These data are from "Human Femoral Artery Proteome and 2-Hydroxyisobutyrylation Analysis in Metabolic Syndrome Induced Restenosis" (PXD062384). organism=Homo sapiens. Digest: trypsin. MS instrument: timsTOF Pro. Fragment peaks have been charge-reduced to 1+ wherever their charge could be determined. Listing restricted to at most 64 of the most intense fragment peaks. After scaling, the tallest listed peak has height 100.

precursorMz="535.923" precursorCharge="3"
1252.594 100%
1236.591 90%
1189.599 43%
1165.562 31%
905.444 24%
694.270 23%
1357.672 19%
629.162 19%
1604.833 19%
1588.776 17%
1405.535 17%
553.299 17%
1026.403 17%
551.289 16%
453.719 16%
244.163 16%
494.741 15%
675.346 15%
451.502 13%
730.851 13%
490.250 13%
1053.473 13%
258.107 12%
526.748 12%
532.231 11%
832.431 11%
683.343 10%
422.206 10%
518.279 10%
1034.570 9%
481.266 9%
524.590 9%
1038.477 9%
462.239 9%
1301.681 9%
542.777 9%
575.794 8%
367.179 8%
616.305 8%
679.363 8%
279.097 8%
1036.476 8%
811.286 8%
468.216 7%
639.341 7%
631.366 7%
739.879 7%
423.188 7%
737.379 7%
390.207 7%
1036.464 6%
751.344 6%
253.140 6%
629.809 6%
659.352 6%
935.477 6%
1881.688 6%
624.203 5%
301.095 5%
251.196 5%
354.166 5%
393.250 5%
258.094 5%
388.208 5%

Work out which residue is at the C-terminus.
That is lysine (K).

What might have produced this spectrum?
{"(pyro)-QEISIM(ox)NC(cam)LHHPK": "firm"}

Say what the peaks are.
{"y10": 1252.594, "y9": 1165.562, "y7": 905.444, "y2": 244.163, "y8-CH4SO++": 494.741, "y8++": 526.748, "y11++": 683.343, "y4": 518.279, "y11-CH4SO": 1301.681, "y5": 631.366, "b4-H2O": 423.188, "b3": 354.166, "int(LHH)": 388.208}